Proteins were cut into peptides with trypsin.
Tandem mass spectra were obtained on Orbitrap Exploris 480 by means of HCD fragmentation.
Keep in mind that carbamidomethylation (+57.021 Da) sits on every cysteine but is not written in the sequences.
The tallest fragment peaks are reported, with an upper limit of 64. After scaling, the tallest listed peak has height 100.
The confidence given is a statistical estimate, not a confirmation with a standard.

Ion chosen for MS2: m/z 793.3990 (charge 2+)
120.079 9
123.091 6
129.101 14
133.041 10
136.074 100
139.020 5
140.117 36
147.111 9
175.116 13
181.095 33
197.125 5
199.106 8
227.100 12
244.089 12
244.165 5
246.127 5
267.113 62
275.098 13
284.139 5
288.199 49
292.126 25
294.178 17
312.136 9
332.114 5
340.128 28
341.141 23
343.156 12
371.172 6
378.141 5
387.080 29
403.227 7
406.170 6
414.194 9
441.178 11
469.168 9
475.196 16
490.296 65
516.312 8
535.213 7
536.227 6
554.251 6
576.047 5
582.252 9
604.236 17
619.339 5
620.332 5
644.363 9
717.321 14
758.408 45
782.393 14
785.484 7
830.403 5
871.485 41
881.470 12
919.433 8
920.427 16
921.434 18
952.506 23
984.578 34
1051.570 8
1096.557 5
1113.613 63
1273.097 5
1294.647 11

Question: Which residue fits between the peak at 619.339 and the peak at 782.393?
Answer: It works out to 163.054, which fits tyrosine (Y) (residue mass 163.063).

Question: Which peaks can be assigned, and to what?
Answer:
ion	m/z
y1	147.11
y2	294.18
y4	490.30
y5	619.34
y6	782.39
y7	881.47
y8	952.51
y9	1051.57
y11	1294.65
b2	292.13
b3	406.17
b4	535.21
y1-H2O	129.10
b2-NH3	275.10
int. NEV	343.16
int. NEVA	414.19
imm(F)	120.08
imm(Y)	136.07

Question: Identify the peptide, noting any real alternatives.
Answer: YQNEVAVYEPVFK
Confidence: almost certain

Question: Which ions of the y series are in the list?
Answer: y1, y2, y4, y5, y6, y7, y8, y9 and y11.

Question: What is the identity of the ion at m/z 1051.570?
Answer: It is y9 at m/z 1051.570: the last 9 residues (VAVYEPVFK), charge 1+.

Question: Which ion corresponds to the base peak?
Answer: The identity of the m/z 136.074 peak is imm(Y): the immonium ion of tyrosine.

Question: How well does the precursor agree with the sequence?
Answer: Expected m/z 793.3985; deviation +0.7 ppm.